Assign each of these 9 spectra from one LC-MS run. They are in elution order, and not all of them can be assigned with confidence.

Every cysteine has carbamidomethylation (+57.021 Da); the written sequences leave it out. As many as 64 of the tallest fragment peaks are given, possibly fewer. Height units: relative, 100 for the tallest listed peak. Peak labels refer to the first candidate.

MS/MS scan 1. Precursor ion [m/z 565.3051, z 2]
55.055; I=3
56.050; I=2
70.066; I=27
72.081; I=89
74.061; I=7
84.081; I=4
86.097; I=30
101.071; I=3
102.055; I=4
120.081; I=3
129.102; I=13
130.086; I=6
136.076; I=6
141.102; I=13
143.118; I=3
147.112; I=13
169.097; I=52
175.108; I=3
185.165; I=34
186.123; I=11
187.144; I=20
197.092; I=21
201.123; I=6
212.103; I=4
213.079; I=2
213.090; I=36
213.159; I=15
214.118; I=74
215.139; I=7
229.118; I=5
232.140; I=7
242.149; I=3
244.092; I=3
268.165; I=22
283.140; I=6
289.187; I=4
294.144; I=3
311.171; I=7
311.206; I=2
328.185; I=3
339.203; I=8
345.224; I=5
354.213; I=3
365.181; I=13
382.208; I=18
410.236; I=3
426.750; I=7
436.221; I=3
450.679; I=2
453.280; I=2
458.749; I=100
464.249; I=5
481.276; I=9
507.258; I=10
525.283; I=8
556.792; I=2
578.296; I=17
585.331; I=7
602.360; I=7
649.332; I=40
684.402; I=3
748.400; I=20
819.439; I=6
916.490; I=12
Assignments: 147.112 is y1 | 289.187 is y3 | 436.221 is y4 | 507.258 is y5 | 578.296 is y6 | 649.332 is y7 | 748.400 is y8 | 819.439 is y9 | 916.490 is y10 | 458.749 is y10^2 | 214.118 is b2 | 311.171 is b3 | 382.208 is b4 | 481.276 is b5 | 129.102 is y1-H2O | 130.086 is y1-NH3 | 201.123 is y2-NH3 | 585.331 is y7-CH4SO | 684.402 is y8-CH4SO | 426.750 is y10-CH4SO^2 | 197.092 is b2-NH3 | 294.144 is b3-NH3 | 365.181 is b4-NH3 | 464.249 is b5-NH3 | 186.123 is a2 | 354.213 is a4 | 453.280 is a5 | 556.792 is precursor-NH3^2 | 141.102 is PA-CO internal | 169.097 is PA internal | 212.103 is NP internal | 242.149 is AVA internal | 268.165 is PAV internal | 283.140 is NPA internal | 339.203 is PAVA internal | 410.236 is PAVAA internal | 70.066 is immonium P | 72.081 is immonium V | 84.081 is immonium K-NH3
Leading candidate: VNPAVAAAM[Oxidation]AAK
P(correct): 0.99
Modifications: oxidation on M9
Taxon: Cryptococcus neoformans

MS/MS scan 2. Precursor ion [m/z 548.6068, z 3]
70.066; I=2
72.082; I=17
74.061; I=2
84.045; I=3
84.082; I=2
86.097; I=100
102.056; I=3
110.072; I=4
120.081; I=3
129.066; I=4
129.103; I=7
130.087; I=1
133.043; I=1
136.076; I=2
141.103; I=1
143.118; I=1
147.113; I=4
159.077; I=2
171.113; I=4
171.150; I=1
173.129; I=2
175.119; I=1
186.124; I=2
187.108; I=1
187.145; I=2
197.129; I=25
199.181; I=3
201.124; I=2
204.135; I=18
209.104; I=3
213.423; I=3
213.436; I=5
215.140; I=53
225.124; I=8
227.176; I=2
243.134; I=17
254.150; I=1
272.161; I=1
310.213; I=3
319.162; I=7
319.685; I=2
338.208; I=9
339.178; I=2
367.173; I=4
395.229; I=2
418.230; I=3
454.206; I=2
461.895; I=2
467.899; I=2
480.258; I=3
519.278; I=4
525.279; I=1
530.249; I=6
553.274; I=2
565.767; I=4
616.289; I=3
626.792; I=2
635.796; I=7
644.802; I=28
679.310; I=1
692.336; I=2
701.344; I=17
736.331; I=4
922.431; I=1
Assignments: 147.113 is y1 | 74.061 is y1^2 | 204.135 is y2 | 319.162 is y3 | 418.230 is y4 | 519.278 is y5 | 679.310 is y6 | 736.331 is y7 | 922.431 is y9 | 530.249 is y10^2 | 565.767 is y11^2 | 616.289 is y12^2 | 644.802 is y13^2 | 701.344 is y14^2 | 467.899 is y14^3 | 243.134 is b2 | 129.103 is y1-H2O | 130.087 is y1-NH3 | 186.124 is y2-H2O | 187.108 is y2-NH3 | 635.796 is y13-H2O^2 | 692.336 is y14-H2O^2 | 225.124 is b2-H2O | 338.208 is b3-H2O | 395.229 is b4-H2O | 102.056 is a1 | 215.140 is a2 | 143.118 is LG-CO internal | 159.077 is GT internal | 171.113 is LG internal | 173.129 is TV-CO internal | 199.181 is IL-CO internal | 201.124 is TV internal | 209.104 is AH internal | 227.176 is IL internal | 254.150 is LGT-H2O internal | 272.161 is LGT internal | 367.173 is GTAH internal | 72.082 is immonium V | 84.045 is immonium E-H2O | 84.082 is immonium K-NH3 | 86.097 is immonium L/I | 110.072 is immonium H | 133.043 is immonium C(cam)
Leading candidate: EILGTAHSVGCTVDGK
P(correct): 0.99
Modifications: only the fixed ones
Taxon: Cryptococcus neoformans

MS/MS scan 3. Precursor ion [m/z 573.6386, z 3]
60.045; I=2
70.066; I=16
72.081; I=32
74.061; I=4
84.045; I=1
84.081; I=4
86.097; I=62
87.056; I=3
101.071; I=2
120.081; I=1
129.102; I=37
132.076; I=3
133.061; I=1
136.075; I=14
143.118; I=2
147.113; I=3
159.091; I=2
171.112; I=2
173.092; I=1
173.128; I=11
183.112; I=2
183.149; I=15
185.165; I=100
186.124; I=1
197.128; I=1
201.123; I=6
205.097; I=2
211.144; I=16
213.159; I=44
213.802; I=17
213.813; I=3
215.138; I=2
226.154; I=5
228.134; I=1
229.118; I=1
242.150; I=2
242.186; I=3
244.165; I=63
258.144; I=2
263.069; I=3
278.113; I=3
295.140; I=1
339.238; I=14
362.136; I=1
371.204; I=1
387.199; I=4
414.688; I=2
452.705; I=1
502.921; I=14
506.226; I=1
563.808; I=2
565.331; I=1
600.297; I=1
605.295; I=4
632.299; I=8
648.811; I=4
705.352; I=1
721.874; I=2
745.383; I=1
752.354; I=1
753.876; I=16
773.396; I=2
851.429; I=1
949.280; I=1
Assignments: 147.113 is y1 | 74.061 is y1^2 | 244.165 is y2 | 506.226 is y4 | 605.295 is y5 | 648.811 is y11^2 | 705.352 is y12^2 | 753.876 is y13^2 | 502.921 is y13^3 | 213.159 is b2 | 129.102 is y1-H2O | 226.154 is y2-H2O | 721.874 is y13-CH4SO^2 | 185.165 is a2 | 183.149 is PI-CO internal | 197.128 is VP internal | 211.144 is PI internal | 242.186 is IK internal | 263.069 is M[Oxidation]D internal | 339.238 is PIK internal | 362.136 is VM[Oxidation]D internal | 565.331 is PIKPE internal | 60.045 is immonium S | 70.066 is immonium P | 72.081 is immonium V | 84.045 is immonium E-H2O | 84.081 is immonium K-NH3 | 86.097 is immonium L/I | 136.075 is immonium Y
Leading candidate: LVPIKPESSYVM[Oxidation]DPK
P(correct): 0.99
Modifications: oxidation on M12
Taxon: Cryptococcus neoformans

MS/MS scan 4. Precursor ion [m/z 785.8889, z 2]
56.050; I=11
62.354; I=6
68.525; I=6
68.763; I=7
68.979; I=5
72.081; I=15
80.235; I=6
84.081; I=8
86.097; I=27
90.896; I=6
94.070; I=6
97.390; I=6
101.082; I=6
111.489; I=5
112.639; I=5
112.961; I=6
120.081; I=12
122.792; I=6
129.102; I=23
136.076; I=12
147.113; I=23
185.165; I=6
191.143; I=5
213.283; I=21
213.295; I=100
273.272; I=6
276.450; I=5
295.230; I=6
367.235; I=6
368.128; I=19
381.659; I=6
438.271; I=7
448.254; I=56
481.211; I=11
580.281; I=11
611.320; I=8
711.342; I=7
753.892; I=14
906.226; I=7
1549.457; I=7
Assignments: 147.113 is y1 | 448.254 is y4 | 611.320 is y5 | 368.128 is b3 | 481.211 is b4 | 580.281 is b5 | 129.102 is y1-H2O | 753.892 is precursor-CH4SO^2 | 72.081 is immonium V | 84.081 is immonium K-NH3 | 86.097 is immonium L/I | 120.081 is immonium F | 136.076 is immonium Y
Leading candidate: GYM[Oxidation]LVAHTAYPGFK
P(correct): 0.90
Modifications: oxidation on M3
Taxon: Cryptococcus neoformans

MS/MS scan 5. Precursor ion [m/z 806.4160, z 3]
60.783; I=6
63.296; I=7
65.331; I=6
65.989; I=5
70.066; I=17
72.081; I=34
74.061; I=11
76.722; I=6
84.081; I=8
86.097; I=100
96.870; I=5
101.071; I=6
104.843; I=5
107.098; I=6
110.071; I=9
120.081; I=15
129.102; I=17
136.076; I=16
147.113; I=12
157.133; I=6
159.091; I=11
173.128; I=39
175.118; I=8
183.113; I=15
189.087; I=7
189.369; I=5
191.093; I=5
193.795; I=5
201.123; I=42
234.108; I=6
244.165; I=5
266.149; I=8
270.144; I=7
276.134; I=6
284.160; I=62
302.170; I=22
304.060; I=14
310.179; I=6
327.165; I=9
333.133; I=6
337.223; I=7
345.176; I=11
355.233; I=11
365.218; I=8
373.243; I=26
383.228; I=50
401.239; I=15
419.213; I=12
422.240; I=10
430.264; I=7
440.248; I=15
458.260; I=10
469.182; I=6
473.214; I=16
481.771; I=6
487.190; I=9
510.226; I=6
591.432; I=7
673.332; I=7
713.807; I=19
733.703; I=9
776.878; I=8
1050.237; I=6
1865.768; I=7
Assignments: 147.113 is y1 | 74.061 is y1^2 | 276.134 is y4^2 | 201.123 is b2 | 302.170 is b3 | 401.239 is b4 | 458.260 is b5 | 129.102 is y1-H2O | 183.113 is b2-H2O | 284.160 is b3-H2O | 383.228 is b4-H2O | 440.248 is b5-H2O | 173.128 is a2 | 373.243 is a4 | 430.264 is a5 | 189.087 is ST internal | 345.176 is STVG internal | 70.066 is immonium P | 72.081 is immonium V | 84.081 is immonium K-NH3 | 86.097 is immonium L/I | 159.091 is immonium W
Leading candidate: ISTVGPEAGAAETVRDVRGWSMK
P(correct): 0.90
Modifications: none
Taxon: Cryptococcus neoformans

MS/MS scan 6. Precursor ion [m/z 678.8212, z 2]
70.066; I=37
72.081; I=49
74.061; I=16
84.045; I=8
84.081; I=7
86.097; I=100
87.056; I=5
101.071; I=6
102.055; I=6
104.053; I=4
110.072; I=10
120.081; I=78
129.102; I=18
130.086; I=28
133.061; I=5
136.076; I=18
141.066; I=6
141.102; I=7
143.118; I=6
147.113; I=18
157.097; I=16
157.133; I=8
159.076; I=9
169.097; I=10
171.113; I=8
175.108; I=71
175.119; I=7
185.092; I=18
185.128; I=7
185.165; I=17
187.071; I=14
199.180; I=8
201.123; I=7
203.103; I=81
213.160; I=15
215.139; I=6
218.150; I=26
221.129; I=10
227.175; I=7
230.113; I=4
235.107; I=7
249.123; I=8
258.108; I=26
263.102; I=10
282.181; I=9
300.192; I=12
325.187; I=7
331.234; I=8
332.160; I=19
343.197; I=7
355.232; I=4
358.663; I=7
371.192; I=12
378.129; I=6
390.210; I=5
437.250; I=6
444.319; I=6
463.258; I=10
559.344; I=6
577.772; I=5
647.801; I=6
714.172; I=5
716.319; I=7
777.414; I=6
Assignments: 147.113 is y1 | 218.150 is y2 | 331.234 is y3 | 444.319 is y4 | 559.344 is y5 | 777.414 is y7 | 577.772 is y10^2 | 203.103 is b2 | 129.102 is y1-H2O | 130.086 is y1-NH3 | 201.123 is y2-NH3 | 185.092 is b2-H2O | 332.160 is b3-H2O | 74.061 is a1 | 175.108 is a2 | 157.133 is IA-CO internal | 185.128 is IA internal | 199.180 is LI-CO internal | 221.129 is TF-CO internal | 227.175 is LI internal | 235.107 is FD-CO internal | 249.123 is TF internal | 263.102 is FD internal | 378.129 is FDD internal | 84.081 is immonium K-NH3 | 86.097 is immonium L/I | 104.053 is immonium M | 120.081 is immonium F
Leading candidate: TTFDDSMDLIAK
P(correct): 0.99
Modifications: none
Taxon: Cryptococcus neoformans

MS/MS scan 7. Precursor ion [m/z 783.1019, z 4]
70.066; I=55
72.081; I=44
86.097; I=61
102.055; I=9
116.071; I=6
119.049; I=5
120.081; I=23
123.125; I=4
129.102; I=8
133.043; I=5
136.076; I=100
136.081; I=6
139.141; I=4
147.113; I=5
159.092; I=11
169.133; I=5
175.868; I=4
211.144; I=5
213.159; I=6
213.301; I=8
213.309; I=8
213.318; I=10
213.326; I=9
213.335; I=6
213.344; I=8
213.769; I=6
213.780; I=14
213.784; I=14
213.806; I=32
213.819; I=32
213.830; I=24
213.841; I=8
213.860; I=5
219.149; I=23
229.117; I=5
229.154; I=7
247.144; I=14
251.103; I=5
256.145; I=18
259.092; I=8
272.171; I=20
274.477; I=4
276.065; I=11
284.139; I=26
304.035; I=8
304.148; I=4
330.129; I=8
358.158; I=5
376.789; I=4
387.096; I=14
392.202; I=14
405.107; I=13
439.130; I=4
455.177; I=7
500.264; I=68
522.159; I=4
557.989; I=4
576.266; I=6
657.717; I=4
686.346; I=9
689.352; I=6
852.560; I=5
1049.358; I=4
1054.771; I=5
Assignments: 272.171 is y2 | 500.264 is y4 | 686.346 is y5 | 392.202 is y6^2 | 247.144 is b2 | 576.266 is b5 | 689.352 is b6 | 219.149 is a2 | 213.159 is VL internal | 229.117 is DI internal | 256.145 is PW-CO internal | 276.065 is CD internal | 284.139 is PW internal | 330.129 is VDD internal | 387.096 is ECD-H2O internal | 405.107 is ECD internal | 439.130 is CDY internal | 70.066 is immonium P | 72.081 is immonium V | 86.097 is immonium L/I | 102.055 is immonium E | 120.081 is immonium F | 133.043 is immonium C(cam) | 136.076 is immonium Y | 159.092 is immonium W
Leading candidate: FVDDVLMNGEGM[Oxidation]KDIVECDYPWPMPR
P(correct): 0.45
Other contenders: FVDDVLM[Oxidation]NGEGMKDIVECDYPWPMPR, probability 0.40
The peaks do not settle the modification site.
Taxon: Cryptococcus neoformans

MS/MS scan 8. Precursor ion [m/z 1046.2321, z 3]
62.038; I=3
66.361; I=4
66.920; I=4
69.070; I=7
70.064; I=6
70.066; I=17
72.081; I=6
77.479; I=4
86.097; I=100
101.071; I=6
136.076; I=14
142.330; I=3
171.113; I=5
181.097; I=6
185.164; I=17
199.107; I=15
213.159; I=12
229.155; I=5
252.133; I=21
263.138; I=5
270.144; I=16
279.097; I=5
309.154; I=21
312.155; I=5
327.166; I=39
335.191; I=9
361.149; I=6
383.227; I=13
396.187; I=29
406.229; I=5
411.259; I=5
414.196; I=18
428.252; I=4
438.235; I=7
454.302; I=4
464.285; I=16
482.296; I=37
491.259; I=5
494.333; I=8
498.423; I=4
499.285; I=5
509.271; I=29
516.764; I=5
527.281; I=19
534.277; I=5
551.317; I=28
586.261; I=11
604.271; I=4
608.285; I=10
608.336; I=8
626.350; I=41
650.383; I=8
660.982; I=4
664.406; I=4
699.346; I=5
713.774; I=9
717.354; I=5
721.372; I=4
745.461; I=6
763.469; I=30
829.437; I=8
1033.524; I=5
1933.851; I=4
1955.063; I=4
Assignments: 335.191 is y3 | 406.229 is y4 | 608.285 is y6 | 721.372 is y7 | 516.764 is y10^2 | 829.437 is y16^2 | 213.159 is b2 | 411.259 is b4 | 482.296 is b5 | 650.383 is b7 | 763.469 is b8 | 464.285 is b5-H2O | 745.461 is b8-H2O | 185.164 is a2 | 454.302 is a5 | 252.133 is PTA-H2O internal | 270.144 is PTA internal | 309.154 is PTQ-H2O internal | 312.155 is VPD internal | 327.166 is PTQ internal | 414.196 is PTQS internal | 428.252 is QSLV internal | 438.235 is PTAPA internal | 527.281 is PTQSL internal | 551.317 is PTAPAL internal | 604.271 is PQGYAS internal | 626.350 is PTQSLV internal | 70.066 is immonium P | 72.081 is immonium V | 86.097 is immonium L/I | 101.071 is immonium Q | 136.076 is immonium Y
Leading candidate: LVPTAPALPQGYASIPTQSLVPDVLSDASTK
P(correct): 0.90
Modifications: none
Taxon: Cryptococcus neoformans

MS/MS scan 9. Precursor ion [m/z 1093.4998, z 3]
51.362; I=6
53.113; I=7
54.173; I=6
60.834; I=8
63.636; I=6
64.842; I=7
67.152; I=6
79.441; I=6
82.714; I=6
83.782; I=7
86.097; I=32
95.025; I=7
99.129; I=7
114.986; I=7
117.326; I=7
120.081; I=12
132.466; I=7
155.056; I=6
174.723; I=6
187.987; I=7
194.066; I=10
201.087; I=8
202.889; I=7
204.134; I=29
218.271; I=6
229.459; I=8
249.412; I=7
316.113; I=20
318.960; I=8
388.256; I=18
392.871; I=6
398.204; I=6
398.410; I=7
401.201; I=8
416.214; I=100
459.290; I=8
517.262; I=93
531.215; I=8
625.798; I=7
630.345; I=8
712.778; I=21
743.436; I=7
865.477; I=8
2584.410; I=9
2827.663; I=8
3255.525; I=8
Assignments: 204.134 is y2 | 416.214 is y4 | 517.262 is y5 | 630.345 is y6 | 743.436 is y7 | 398.204 is y4-H2O | 86.097 is immonium L/I | 120.081 is immonium F
Leading candidate: NYDGDVMSDILAQGFGSLGMM[Oxidation]TSELITPDGK
P(correct): 0.20
Other contenders: NYDGDVMSDILAQGFGSLGM[Oxidation]MTSELITPDGK, probability 0.20; NYDGDVM[Oxidation]SDILAQGFGSLGMMTSELITPDGK, probability 0.15
The peaks do not settle the modification site.

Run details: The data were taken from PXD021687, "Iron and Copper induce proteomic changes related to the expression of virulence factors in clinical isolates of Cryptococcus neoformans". Sample source (organism): Cryptococcus neoformans VNI. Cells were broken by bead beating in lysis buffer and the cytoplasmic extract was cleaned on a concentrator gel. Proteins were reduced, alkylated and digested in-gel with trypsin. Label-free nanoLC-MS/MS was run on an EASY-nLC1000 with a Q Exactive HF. The sample: strain: clinical isolate 2807 (VNI); material: cytoplasmic protein extract of yeast cells; medium: minimal medium. For digestion, trypsin was used. The mass spectrometer used for acquisition was Q Exactive HF.